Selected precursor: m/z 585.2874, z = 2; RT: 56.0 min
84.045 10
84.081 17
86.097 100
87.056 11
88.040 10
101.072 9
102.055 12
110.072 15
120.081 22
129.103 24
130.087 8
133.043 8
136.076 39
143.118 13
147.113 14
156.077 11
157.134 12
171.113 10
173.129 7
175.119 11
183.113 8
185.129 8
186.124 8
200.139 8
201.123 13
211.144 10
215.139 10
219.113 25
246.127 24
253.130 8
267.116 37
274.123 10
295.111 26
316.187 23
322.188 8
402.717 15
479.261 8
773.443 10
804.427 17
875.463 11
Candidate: YMAPEVFQGK
Probability correct: 0.80
Other candidates: none
Precursor neutral mass: 1168.560 Da
Fragment ions:
84.045 10 imm(E-H2O)
84.081 17 imm(K-NH3)
86.097 100 ?
87.056 11 ?
88.040 10 ?
101.072 9 imm(Q)
102.055 12 imm(E)
110.072 15 ?
120.081 22 imm(F)
129.103 24 y1-H2O
130.087 8 y1-NH3
133.043 8 ?
136.076 39 imm(Y)
143.118 13 ?
147.113 14 y1
156.077 11 ?
157.134 12 ?
171.113 10 ?
173.129 7 ?
175.119 11 ?
183.113 8 ?
185.129 8 ?
186.124 8 y2-H2O
200.139 8 ?
201.123 13 ?
211.144 10 ?
215.139 10 ?
219.113 25 ?
246.127 24 ?
253.130 8 ?
267.116 37 a2
274.123 10 ?
295.111 26 b2
316.187 23 ?
322.188 8 ?
402.717 15 y7^2+
479.261 8 y4
773.443 10 ?
804.427 17 y7
875.463 11 y8

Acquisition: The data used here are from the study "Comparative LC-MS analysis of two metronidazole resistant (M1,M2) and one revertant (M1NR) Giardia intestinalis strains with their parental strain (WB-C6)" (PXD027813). The biological source of the sample is Giardia lamblia ATCC 50803. Sample conditions: material: trophozoite cells; medium: TYI-S-33; strain: WB-C6; genotype: parental, metronidazole sensitive. Protease used: trypsin. The peptide ions were fragmented by HCD; the mass spectrometer was Q Exactive Plus.